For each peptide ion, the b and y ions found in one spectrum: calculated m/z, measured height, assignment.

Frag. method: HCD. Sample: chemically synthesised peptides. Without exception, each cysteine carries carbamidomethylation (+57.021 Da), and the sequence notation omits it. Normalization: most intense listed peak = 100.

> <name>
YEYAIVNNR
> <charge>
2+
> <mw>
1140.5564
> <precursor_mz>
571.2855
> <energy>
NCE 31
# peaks
(175.119,3) = y1,
(289.162,3) = y2,
(293.113,74) = b2,
(308.182,2) = y5 2+,
(403.205,19) = y3,
(425.233,4) = y7 2+,
(456.177,19) = b3,
(502.273,55) = y4,
(527.214,12) = b4,
(615.357,55) = y5,
(686.394,57) = y6,
(849.458,100) = y7,
(978.500,13) = y8

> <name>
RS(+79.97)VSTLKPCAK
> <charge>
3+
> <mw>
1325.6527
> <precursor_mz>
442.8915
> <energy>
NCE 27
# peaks
(147.113,7) = y1,
(218.150,3) = y2,
(238.120,9) = y4 2+,
(302.168,5) = y5 2+,
(324.107,3) = b2,
(358.710,3) = y6 2+,
(378.181,6) = y3,
(409.234,3) = y7 2+,
(426.721,1) = b7 2+,
(452.750,2) = y8 2+,
(475.233,100) = y4,
(502.284,2) = y9 2+,
(510.207,2) = b4,
(555.262,1) = b9 2+,
(590.781,3) = b10 2+,
(603.328,19) = y5,
(611.255,4) = b5,
(716.412,6) = y6,
(724.339,4) = b6,
(817.460,2) = y7,
(852.434,2) = b7

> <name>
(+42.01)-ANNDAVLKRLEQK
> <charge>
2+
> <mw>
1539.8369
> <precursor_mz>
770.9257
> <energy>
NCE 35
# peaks
(147.113,34) = y1,
(228.098,35) = b2,
(275.171,19) = y2,
(342.141,18) = b3,
(457.168,89) = b4,
(528.205,48) = b5,
(542.846,42) = y9 2+,
(600.359,14) = y10 2+,
(627.273,12) = b6,
(657.380,13) = y11 2+,
(673.399,62) = y5,
(714.402,12) = y12 2+,
(801.494,45) = y6,
(914.578,100) = y7,
(1013.647,66) = y8,
(1084.684,45) = y9,
(1199.711,26) = y10,
(1266.680,15) = b11

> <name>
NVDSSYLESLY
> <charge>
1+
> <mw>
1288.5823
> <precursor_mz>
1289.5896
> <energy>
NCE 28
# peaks
(214.119,26) = b2,
(295.165,9) = y2,
(329.146,28) = b3,
(416.178,25) = b4,
(503.210,26) = b5,
(511.240,19) = y4,
(624.324,11) = y5,
(666.273,78) = b6,
(779.357,100) = b7,
(908.400,69) = b8,
(961.451,14) = y8,
(995.432,47) = b9,
(1108.516,26) = b10

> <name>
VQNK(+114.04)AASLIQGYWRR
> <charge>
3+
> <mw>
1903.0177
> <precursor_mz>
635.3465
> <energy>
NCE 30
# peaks
(175.119,3) = y1,
(228.134,19) = b2,
(342.177,2) = b3,
(433.225,1) = y6 2+,
(489.767,2) = y7 2+,
(546.309,2) = y8 2+,
(584.315,2) = b4,
(589.825,7) = y9 2+,
(625.344,20) = y10 2+,
(655.352,1) = b5,
(660.862,50) = y11 2+,
(781.931,25) = y12 2+,
(838.953,100) = y13 2+,
(865.443,1) = y6,
(902.982,9) = y14 2+

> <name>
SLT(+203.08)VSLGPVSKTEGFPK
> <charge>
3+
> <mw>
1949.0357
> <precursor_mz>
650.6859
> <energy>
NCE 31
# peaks
(147.113,5) = y1,
(201.123,32) = b2,
(244.166,69) = y2,
(391.234,4) = y3,
(448.255,16) = y4,
(545.301,9) = y10 2+,
(573.811,19) = y11 2+,
(630.353,21) = y12 2+,
(673.869,50) = y13 2+,
(678.346,7) = y6,
(723.404,32) = y14 2+,
(806.441,4) = y7,
(893.473,15) = y8,
(1089.594,58) = y10,
(1146.615,100) = y11,
(1259.699,21) = y12,
(1346.731,36) = y13,
(1445.800,6) = y14

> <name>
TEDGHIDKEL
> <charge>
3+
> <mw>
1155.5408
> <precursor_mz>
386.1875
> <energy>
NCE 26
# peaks
(132.102,25) = y1,
(231.098,20) = b2,
(261.145,3) = y2,
(270.606,2) = b5 2+,
(377.708,24) = y6 2+,
(389.239,8) = y3,
(406.219,29) = y7 2+,
(448.709,6) = b8 2+,
(463.733,100) = y8 2+,
(504.266,22) = y4,
(513.230,4) = b9 2+,
(528.254,62) = y9 2+,
(540.205,4) = b5,
(617.350,17) = y5,
(754.409,4) = y6,
(768.316,3) = b7,
(811.431,4) = y7,
(926.458,2) = y8

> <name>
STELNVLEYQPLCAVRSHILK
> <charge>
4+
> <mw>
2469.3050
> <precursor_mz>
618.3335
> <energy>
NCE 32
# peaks
(147.113,9) = y1,
(187.144,2) = y3 2+,
(189.087,6) = b2,
(260.197,11) = y2,
(318.130,6) = b3,
(373.281,3) = y3,
(431.214,4) = b4,
(431.920,6) = y11 3+,
(542.308,5) = y9 2+,
(545.257,7) = b5,
(598.850,4) = y10 2+,
(644.325,17) = b6,
(647.377,100) = y11 2+,
(711.406,9) = y12 2+,
(753.473,1) = y6,
(757.409,4) = b7,
(775.407,3) = b20 3+,
(792.938,16) = y13 2+,
(857.459,17) = y14 2+,
(886.452,5) = b8,
(914.001,6) = y15 2+,
(923.578,2) = y8,
(1083.609,4) = y9,
(1196.693,1) = y10,
(1293.746,6) = y11

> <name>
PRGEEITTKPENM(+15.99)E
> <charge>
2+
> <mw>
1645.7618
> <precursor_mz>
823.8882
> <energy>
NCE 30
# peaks
(254.161,5) = b2,
(295.096,6) = y2,
(409.139,12) = y3,
(555.301,4) = b10 2+,
(569.268,9) = b5,
(619.822,6) = b11 2+,
(635.234,75) = y5,
(676.844,10) = b12 2+,
(682.352,11) = b6,
(750.362,13) = b13 2+,
(763.329,8) = y6,
(783.400,27) = b7,
(864.377,4) = y7,
(884.447,9) = b8,
(965.424,4) = y8,
(1012.542,100) = b9,
(1238.638,9) = b11,
(1352.680,4) = b12

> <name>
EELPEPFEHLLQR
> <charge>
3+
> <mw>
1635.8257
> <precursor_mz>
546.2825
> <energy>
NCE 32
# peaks
(175.119,3) = y1,
(259.092,21) = b2,
(303.178,2) = y2,
(333.706,2) = y5 2+,
(372.177,1) = b3,
(398.227,2) = y6 2+,
(416.262,6) = y3,
(471.761,5) = y7 2+,
(520.288,100) = y8 2+,
(529.346,7) = y4,
(584.809,4) = y9 2+,
(633.336,28) = y10 2+,
(666.405,9) = y5,
(689.878,6) = y11 2+,
(795.447,7) = y6,
(942.516,4) = y7,
(1039.568,19) = y8,
(1168.611,1) = y9

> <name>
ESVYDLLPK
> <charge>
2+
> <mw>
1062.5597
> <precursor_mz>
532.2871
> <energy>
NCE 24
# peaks
(147.113,5) = y1,
(217.082,10) = b2,
(244.166,83) = y2,
(316.150,4) = b3,
(357.250,24) = y3,
(374.716,16) = y6 2+,
(424.250,17) = y7 2+,
(467.766,2) = y8 2+,
(470.334,18) = y4,
(585.361,65) = y5,
(707.325,1) = b6,
(748.424,100) = y6,
(820.409,1) = b7,
(847.492,24) = y7,
(934.524,4) = y8

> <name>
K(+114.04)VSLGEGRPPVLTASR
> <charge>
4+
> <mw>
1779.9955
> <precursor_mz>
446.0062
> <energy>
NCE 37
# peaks
(175.119,35) = y1,
(262.151,20) = y2,
(314.510,7) = b8 3+,
(333.188,50) = y3,
(342.214,23) = b2,
(372.224,5) = y7 2+,
(420.751,12) = y8 2+,
(429.246,40) = b3,
(434.236,100) = y4,
(471.262,47) = b8 2+,
(519.788,13) = b9 2+,
(527.312,31) = y10 2+,
(542.330,6) = b4,
(547.320,43) = y5,
(591.833,17) = y11 2+,
(620.344,98) = y12 2+,
(676.886,9) = y13 2+,
(720.402,10) = y14 2+,
(743.441,9) = y7,
(840.494,45) = y8,
(941.516,5) = b8

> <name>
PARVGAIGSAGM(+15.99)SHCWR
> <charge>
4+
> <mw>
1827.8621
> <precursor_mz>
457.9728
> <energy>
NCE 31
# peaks
(175.119,10) = y1,
(241.148,4) = b5 2+,
(276.666,15) = b6 2+,
(325.198,3) = b3,
(329.648,7) = y4 2+,
(333.208,3) = b7 2+,
(361.198,8) = y2,
(373.164,6) = y5 2+,
(405.235,2) = b9 2+,
(446.681,3) = y6 2+,
(475.192,19) = y7 2+,
(481.288,8) = b5,
(510.711,23) = y8 2+,
(521.229,20) = y3,
(552.325,100) = b6,
(554.227,12) = y9 2+,
(577.944,19) = y16 3+,
(582.737,42) = y10 2+,
(658.288,14) = y4,
(665.409,8) = b7,
(722.431,5) = b8,
(745.320,18) = y5,
(892.355,2) = y6,
(949.377,4) = y7

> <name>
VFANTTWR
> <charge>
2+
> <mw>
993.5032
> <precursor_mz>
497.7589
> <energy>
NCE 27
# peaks
(175.119,3) = y1,
(247.144,29) = b2,
(318.181,5) = b3,
(361.198,2) = y2,
(448.225,6) = y7 2+,
(462.246,6) = y3,
(563.294,9) = y4,
(677.337,26) = y5,
(748.374,100) = y6,
(895.442,23) = y7